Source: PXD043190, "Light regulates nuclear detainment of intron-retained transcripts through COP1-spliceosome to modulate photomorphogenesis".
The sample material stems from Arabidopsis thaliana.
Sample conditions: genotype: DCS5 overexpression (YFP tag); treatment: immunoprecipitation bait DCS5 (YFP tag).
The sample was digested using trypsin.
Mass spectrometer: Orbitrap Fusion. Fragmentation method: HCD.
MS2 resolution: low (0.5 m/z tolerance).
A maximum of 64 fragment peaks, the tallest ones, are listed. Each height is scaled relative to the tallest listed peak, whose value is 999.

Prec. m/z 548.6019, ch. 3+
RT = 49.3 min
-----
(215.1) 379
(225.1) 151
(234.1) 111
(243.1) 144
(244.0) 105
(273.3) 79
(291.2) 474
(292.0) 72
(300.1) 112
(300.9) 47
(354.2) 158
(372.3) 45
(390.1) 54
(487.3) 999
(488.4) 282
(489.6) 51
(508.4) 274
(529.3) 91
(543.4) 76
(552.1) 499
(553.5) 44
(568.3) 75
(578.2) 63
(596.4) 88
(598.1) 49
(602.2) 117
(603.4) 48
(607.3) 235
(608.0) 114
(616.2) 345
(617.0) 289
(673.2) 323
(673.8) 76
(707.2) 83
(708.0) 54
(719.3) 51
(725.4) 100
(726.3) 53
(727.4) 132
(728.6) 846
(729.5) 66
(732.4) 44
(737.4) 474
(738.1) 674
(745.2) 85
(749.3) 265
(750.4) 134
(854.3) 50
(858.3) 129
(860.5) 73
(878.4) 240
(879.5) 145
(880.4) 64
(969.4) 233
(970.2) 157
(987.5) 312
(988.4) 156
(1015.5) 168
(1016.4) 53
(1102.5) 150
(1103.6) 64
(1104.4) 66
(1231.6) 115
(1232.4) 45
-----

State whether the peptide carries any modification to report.
No reportable modification.

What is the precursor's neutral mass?
Multiplying (m/z − 1.00728) by 3 gives a neutral mass of 1642.784 Da.

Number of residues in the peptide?
Number of residues: 15.

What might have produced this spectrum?
GIEIESHEFDPVGSK
Certainty: 0.99

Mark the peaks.
234.1 [y2] | 291.2 [y3] | 390.1 [y4] | 487.3 [y5] | 602.2 [y6] | 878.4 [y8] | 1015.5 [y9] | 508.4 [y9++] | 1102.5 [y10] | 552.1 [y10++] | 1231.6 [y11] | 616.2 [y11++] | 673.2 [y12++] | 737.4 [y13++] | 300.1 [b3] | 372.3 [y4-H2O] | 732.4 [y7-NH3] | 860.5 [y8-H2O] | 607.3 [y11-H2O++] | 728.6 [y13-H2O++] | 749.3 [b14++ or y7] | 488.4 [y5 iso1] | 603.4 [y6 iso1] | 879.5 [y8 iso1] | 1016.4 [y9 iso1] | 1103.6 [y10 iso1] | 1232.4 [y11 iso1]

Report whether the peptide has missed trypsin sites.
No.

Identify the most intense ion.
The signal at m/z 487.3 corresponds to y5, namely the last 5 residues (PVGSK), charge 1+.

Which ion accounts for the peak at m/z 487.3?
The annotation at m/z 487.3 is y5, which stands for the last 5 residues (PVGSK), charge 1+.